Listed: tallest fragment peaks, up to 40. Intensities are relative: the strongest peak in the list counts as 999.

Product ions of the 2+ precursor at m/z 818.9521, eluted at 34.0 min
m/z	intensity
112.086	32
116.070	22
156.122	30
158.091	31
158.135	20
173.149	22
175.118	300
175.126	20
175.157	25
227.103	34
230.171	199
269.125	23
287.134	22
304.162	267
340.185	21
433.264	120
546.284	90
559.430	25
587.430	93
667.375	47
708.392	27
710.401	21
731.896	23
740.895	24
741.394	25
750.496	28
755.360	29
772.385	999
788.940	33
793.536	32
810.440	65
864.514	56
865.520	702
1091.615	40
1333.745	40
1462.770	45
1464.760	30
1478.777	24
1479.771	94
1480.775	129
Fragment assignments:
175.12: y1
304.16: y2
546.28: y4
772.39: y6
587.43: b1
750.50: b2
865.52: b3
1091.62: b5
1333.75: b7
667.38: b7(2+)
731.90: b8(2+)
158.09: y1-17
287.13: y2-17
755.36: y6-17
559.43: a1
810.44: parent-17(2+)
227.10: int(PE)
340.19: int(PEL)
112.09: imm R-17
230.17: intact tag
Match: (+229.16)-K(+229.16)YDPELEER
ID confidence: 0.99
Monoisotopic mass: 1635.8874 Da
Explained intensity: 79%
Backbone bonds with an ion: 6 of 8
Organism: Oreochromis niloticus

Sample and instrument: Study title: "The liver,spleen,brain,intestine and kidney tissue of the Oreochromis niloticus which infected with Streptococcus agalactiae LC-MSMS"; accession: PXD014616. Taxonomy: Oreochromis niloticus niloticus. Recorded for this sample: fraction: 5. Digest: trypsin. Setup: Q Exactive, HCD.